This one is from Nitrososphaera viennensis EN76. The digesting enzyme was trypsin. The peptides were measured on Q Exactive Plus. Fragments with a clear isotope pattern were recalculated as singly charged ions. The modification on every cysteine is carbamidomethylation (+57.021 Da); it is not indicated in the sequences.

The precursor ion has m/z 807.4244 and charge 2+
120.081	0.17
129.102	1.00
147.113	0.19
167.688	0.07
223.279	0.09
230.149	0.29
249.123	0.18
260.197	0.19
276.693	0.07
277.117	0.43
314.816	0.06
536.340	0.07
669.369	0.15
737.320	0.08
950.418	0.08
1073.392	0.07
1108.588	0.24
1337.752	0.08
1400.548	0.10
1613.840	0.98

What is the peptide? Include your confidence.
FETKEDAEKYLLK 99%

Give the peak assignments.
129.102 is y1-H2O, 1613.840 is precursor, 277.117 is b2, 1108.588 is y9, 147.113 is y1, 260.197 is y2, 249.123 is a2, 120.081 is imm F, 669.369 is y11^2, 950.418 is b8, 536.340 is y4

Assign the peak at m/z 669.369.
The peak at m/z 669.369 is the ion y11^2, which here means the last 11 residues (TKEDAEKYLLK), charge 2+.

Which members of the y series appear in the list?
y1, y2, y4, y9 and y11.

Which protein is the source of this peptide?
Uncharacterized protein (NVIE_004700, A0A060HM62), residues 31 to 43.